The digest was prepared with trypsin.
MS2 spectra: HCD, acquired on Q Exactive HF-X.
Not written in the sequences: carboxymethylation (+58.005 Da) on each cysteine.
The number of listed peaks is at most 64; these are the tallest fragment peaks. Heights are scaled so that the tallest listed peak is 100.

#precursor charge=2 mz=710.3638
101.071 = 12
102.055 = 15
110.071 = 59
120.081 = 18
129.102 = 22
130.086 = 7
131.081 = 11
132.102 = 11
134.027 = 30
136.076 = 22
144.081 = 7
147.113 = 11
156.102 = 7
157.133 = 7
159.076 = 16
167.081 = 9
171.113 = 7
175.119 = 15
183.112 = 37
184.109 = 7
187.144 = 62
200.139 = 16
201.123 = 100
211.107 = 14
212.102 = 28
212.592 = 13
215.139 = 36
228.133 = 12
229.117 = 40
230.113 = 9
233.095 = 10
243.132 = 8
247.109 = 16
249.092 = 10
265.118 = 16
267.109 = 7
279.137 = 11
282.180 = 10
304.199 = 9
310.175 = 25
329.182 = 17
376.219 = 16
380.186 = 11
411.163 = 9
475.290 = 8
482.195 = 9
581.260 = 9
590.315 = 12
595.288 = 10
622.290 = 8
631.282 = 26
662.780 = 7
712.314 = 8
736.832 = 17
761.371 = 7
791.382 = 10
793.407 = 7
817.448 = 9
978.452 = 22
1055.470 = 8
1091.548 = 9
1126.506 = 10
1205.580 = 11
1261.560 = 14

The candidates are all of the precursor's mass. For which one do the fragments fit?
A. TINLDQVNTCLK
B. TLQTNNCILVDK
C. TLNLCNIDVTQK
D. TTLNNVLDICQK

C; TLNLCNIDVTQK.

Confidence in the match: firm
Labelled peaks: 101.071 (Q immonium), 129.102 (y1-H2O), 130.086 (y1-NH3), 147.113 (y1), 187.144 (a2), 215.139 (b2), 329.182 (b3), 376.219 (y3), 475.290 (y4), 590.315 (y5), 817.448 (y7), 978.452 (y8), 1091.548 (y9), 1205.580 (y10)